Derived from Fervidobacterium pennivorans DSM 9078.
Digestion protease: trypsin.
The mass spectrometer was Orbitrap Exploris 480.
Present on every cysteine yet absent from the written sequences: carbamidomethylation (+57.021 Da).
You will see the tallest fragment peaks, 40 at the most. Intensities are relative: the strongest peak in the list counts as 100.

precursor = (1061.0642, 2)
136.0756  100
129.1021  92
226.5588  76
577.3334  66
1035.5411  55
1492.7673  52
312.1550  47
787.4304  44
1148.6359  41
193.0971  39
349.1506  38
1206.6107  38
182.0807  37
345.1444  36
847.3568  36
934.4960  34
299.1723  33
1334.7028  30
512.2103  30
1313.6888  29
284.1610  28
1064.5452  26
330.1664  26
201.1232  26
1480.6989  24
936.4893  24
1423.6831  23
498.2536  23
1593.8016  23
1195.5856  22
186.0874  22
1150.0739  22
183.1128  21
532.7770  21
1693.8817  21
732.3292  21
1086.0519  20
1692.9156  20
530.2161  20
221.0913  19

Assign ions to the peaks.
129.1021 (y(1)-H2O), 183.1128 (b(2)-H2O), 201.1232 (b(2)), 312.1550 (b(3)-H2O), 330.1664 (b(3)), 498.2536 (b(5)-H2O), 787.4304 (b(8)), 934.4960 (y(8)), 1035.5411 (y(9)), 1148.6359 (y(10)), 1334.7028 (b(12)), 1492.7673 (y(13)), 1692.9156 (y(15))

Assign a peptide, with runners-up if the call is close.
ISEVSLGTWLTFGNQLDLK
Match confidence: 0.99
Close rivals: nothing close

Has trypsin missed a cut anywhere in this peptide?
Zero.

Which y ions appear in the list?
y8, y9, y10, y13 and y15.

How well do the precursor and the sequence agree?
Calculation gives m/z 1061.0650, hence an error of -0.7 ppm.